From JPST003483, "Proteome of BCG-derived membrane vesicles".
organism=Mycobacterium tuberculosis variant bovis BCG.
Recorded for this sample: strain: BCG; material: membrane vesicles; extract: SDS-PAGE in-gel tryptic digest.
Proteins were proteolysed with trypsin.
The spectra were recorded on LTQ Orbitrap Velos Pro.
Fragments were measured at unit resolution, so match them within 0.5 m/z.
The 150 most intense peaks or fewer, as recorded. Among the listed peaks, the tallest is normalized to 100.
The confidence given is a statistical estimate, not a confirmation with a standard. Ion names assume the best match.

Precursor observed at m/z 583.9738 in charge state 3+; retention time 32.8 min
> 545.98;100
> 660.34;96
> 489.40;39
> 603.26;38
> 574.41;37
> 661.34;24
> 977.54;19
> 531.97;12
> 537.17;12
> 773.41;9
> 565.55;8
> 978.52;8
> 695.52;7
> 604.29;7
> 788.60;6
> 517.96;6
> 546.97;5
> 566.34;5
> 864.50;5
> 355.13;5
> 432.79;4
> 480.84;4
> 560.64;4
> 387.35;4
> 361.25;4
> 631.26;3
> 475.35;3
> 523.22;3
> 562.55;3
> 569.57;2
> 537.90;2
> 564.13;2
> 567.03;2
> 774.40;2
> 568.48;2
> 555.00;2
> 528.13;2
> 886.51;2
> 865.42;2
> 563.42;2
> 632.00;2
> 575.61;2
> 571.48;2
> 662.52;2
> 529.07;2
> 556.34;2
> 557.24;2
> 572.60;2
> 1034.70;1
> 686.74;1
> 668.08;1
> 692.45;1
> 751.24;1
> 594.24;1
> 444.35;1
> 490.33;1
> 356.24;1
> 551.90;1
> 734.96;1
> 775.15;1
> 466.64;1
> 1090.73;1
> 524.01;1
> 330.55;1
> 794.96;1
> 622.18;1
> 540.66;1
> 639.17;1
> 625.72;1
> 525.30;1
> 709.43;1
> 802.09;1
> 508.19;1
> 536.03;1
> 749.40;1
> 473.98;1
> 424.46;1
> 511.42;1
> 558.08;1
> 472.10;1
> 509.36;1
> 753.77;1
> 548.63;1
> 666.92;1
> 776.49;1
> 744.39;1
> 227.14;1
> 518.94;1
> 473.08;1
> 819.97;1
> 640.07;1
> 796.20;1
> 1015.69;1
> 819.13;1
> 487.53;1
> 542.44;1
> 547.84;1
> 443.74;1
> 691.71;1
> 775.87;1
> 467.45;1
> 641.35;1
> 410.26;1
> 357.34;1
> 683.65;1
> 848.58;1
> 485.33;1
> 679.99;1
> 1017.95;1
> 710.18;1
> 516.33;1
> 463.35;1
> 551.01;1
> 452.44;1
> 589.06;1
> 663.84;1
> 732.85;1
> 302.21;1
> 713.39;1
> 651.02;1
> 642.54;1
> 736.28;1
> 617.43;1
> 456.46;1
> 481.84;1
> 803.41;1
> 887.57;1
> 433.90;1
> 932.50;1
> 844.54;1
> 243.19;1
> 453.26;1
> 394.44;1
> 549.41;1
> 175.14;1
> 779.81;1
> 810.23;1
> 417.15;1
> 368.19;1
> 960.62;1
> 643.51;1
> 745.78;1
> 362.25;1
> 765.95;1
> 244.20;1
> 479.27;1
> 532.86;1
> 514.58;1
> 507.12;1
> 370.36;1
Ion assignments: y2 +WR (361.25); y5 +GGQ (603.26); y6 +G (660.34); y7 +L (773.41); y7^2+ (387.35); b7 (864.50); b7^2+ (432.79); b8 +L (977.54); b9^2+ +L (545.98); b10^2+ +G (574.41); b12^2+ +GG (631.26); b13^2+ +Q (695.52); b14^2+ +W (788.60); b8^2+ or y3 (489.40); b9-H2O^2+ or b9-NH3^2+ (537.17); y2 isotope (362.25); y6 isotope (661.34); y7 isotope (774.40); b7 isotope (865.42); b8 isotope (978.52)
Match: LHENQLELLGGGQWR, confident, 99%
Elemental formula: C77H120N24O23
Cleavages seen: 7 of 14
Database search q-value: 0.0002